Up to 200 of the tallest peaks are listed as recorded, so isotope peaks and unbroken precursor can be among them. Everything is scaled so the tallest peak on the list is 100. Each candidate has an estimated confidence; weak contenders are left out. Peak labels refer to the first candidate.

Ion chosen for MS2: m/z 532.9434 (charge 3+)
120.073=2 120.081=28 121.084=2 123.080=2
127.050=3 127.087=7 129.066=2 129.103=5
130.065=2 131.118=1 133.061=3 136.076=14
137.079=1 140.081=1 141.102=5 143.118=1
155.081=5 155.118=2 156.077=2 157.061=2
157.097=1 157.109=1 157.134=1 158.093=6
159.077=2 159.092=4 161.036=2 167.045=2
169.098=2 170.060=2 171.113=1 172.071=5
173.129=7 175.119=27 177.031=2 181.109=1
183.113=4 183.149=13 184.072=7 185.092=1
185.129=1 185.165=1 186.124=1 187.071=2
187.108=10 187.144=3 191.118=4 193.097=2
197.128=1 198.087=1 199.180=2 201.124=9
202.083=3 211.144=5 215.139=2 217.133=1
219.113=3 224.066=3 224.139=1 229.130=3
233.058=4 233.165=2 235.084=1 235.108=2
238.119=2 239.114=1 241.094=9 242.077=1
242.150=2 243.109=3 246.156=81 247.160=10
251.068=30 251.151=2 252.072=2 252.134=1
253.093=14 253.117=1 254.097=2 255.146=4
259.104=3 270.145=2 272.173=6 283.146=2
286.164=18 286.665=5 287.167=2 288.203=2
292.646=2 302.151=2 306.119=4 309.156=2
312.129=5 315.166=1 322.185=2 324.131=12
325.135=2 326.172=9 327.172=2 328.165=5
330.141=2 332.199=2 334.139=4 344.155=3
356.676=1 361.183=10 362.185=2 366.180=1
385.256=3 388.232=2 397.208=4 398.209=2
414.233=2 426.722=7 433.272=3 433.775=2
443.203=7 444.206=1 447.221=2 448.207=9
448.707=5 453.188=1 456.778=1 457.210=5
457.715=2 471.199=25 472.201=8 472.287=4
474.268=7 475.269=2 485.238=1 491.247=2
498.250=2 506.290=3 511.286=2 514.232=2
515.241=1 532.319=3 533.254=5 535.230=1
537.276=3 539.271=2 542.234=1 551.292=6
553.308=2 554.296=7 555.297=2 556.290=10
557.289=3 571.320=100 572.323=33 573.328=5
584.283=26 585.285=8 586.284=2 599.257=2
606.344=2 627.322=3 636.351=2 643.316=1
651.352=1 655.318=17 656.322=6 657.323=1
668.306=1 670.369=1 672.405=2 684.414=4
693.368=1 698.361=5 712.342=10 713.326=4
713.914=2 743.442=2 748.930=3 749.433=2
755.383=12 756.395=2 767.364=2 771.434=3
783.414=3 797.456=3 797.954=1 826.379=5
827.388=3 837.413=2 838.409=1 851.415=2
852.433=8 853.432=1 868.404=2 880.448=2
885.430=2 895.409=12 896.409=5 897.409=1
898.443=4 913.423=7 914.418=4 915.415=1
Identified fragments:
ion	m/z
y1	175.119
y2	246.156
y3	361.183
y4	474.268
y5	571.320
y5++	286.164
y7	771.434
b2	253.093
b2++	127.050
b3	324.131
b4	471.199
b5	584.283
b5++	292.646
b6	655.318
b6++	328.165
b7	712.342
b7++	356.676
b8	826.379
b9	913.423
b9++	457.210
y1-H2O	157.109
y1-NH3	158.093
y2-NH3	229.130
y3-NH3	344.155
y5-H2O	553.308
y5-NH3	554.296
b2-H2O	235.084
b3-H2O	306.119
b4-H2O	453.188
b9-H2O	895.409
b9-H2O++	448.207
a4	443.203
a5	556.290
a6	627.322
internal AG	129.066
internal IA-CO	157.134
internal DA-CO	159.077
internal GN	172.071
internal SI-CO	173.129
internal SI-H2O	183.113
internal IP-CO	183.149
internal NS-H2O	184.072
internal IA	185.129
internal DA	187.071
internal AF-CO	191.118
internal SI	201.124
internal NS	202.083
internal IP	211.144
internal AF	219.113
internal GNS-H2O	241.094
internal IAG	242.150
internal AGN	243.109
internal GNS	259.104
internal NSI	315.166
internal PLD	326.172
internal AGNS	330.141
internal AFI	332.199
internal DAF	334.139
internal PLDA	397.208
internal DAFI	447.221
imm. F	120.081
imm. F M+1	121.084
y2 M+1	247.160
b2 M+1	254.097
y5++ M+1	286.665
y5++ M+2	287.167
b3 M+1	325.135
internal PLD M+1	327.172
y3 M+1	362.185
internal PLDA M+1	398.209
a4 M+1	444.206
b9-H2O++ M+1	448.707
b9++ M+1	457.715
b4 M+1	472.201
y4 M+1	475.269
y5-NH3 M+1	555.297
a5 M+1	557.289
y5 M+1	572.323
y5 M+2	573.328
b5 M+1	585.285
b5 M+2	586.284
b6 M+1	656.322
b6 M+2	657.323
b8 M+1	827.388
b9-H2O M+1	896.409
b9-H2O M+2	897.409
Peptide call: HDAFIAGNSIPLDAR, high
Chemical formula: C70H109N21O22 | Theoretical neutral mass: 1595.8056 Da | Precursor error: +1.7 ppm | Protein match: Uncharacterized protein (PTSG_08603, F2UK56) | Residues: 884-898 | Order not fixed by the main ion series: H1-D2

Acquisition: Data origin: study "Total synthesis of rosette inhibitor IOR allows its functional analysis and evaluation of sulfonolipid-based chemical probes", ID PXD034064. Cleavage enzyme: trypsin.